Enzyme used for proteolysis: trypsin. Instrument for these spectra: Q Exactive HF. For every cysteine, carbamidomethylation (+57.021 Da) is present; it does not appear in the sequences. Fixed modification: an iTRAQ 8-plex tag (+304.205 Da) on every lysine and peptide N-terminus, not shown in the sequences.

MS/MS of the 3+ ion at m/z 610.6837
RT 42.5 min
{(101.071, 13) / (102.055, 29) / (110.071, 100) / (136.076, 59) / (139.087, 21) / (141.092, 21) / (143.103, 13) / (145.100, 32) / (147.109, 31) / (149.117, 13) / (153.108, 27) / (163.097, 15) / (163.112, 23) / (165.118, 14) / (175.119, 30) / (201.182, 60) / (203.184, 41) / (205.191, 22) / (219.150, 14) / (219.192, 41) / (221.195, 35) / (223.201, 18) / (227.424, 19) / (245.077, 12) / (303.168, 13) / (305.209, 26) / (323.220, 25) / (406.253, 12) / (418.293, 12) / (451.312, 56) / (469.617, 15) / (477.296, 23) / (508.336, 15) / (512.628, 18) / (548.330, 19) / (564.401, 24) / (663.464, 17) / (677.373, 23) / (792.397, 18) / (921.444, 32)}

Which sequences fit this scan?
TAAEN[+0.9840]EFVVLK, probability 99%

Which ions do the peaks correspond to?
451.312 -> y1; 564.401 -> y2; 663.464 -> y3; 406.253 -> b1; 477.296 -> b2; 548.330 -> b3; 677.373 -> b4; 792.397 -> b5; 921.444 -> b6; 102.055 -> imm. E; 305.209 -> whole tag

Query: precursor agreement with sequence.
The computed m/z is 610.6871; the error is therefore -5.6 ppm.